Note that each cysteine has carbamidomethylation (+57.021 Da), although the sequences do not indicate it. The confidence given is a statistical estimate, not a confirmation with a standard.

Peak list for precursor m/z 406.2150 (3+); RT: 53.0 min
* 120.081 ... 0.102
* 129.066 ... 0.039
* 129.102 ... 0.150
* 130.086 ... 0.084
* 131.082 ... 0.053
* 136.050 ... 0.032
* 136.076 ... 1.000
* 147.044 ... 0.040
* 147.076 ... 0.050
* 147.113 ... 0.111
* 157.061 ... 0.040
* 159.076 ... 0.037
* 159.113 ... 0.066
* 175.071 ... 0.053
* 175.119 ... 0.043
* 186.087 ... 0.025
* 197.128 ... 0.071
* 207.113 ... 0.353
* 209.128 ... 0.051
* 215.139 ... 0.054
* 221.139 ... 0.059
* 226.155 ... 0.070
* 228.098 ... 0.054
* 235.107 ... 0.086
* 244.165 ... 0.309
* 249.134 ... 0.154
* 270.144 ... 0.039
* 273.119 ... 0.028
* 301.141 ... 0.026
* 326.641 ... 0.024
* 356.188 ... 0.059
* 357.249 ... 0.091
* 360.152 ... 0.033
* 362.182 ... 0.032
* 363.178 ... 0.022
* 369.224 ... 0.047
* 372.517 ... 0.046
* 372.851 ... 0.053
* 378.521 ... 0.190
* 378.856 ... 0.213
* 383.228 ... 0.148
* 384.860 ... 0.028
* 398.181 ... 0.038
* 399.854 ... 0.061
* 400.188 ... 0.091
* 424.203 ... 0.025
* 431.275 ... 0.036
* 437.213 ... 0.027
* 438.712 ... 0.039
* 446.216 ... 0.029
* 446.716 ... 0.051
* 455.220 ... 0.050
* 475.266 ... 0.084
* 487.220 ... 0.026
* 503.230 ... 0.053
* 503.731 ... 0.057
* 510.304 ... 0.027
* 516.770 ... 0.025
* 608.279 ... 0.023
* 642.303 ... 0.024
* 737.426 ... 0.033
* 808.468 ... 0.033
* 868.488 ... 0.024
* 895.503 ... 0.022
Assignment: YASSANLH(+15.99)LPK
Conf.: 90%
Runners-up: none
Elemental formula: C54H85N15O17
Mass error: -1.3 ppm
Bonds covered: 8 of 10
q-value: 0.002
Protein: Alpha-1-antiproteinase (SERPINA1, P34955)
Species: Bos taurus
Measured neutral mass: 1215.623 Da
Fragment matches: 147.113 is y1, 244.165 is y2, 357.249 is y3, 510.304 is y4, 737.426 is y6, 369.224 is y6++, 808.468 is y7, 895.503 is y8, 235.107 is b2, 129.102 is y1-H2O, 130.086 is y1-NH3, 226.155 is y2-H2O, 207.113 is a2, 131.082 is AS-CO internal, 147.076 is SS-CO internal, 157.061 is SS-H2O internal, 159.076 is AS internal, 175.071 is SS internal, 186.087 is AN internal, 273.119 is SAN internal, 360.152 is SSAN internal, 136.076 is imm Y

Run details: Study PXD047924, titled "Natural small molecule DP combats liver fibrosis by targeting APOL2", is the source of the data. Sample origin: Homo sapiens. The sample: strain: LX-2; material: hepatic stellate cells (live-cell labeling); comparison: 10 µM DP-PT probe versus no-probe control. Digestion protease: trypsin. The peptide ions were fragmented by HCD; the mass spectrometer was Q Exactive.